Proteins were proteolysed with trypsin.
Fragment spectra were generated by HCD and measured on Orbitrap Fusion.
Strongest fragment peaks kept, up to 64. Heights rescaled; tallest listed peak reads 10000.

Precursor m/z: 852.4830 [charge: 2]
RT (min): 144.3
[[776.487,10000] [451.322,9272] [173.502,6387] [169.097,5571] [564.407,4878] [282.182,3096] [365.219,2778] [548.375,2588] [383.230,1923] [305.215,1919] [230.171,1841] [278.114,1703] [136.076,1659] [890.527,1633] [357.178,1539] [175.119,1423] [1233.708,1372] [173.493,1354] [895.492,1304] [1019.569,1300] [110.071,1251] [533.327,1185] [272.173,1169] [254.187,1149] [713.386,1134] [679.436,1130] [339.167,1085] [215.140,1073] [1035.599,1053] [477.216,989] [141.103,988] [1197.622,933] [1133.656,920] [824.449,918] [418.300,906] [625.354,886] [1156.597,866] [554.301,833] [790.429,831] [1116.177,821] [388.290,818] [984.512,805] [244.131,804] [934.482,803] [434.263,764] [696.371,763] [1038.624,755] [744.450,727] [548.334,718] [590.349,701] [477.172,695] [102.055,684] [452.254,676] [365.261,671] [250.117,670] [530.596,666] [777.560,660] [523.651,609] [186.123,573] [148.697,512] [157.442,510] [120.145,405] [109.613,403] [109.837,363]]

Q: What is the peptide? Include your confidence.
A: (+304.21)-EVYQAFNPK(+304.21)
Est. probability: 0.99

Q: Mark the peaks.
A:
* 451.322 = y(1)
* 548.375 = y(2)
* 434.263 = b(1)
* 533.327 = b(2)
* 824.449 = b(4)
* 895.492 = b(5)
* 1156.597 = b(7)
* 102.055 = immonium E
* 136.076 = immonium Y
* 305.215 = intact tag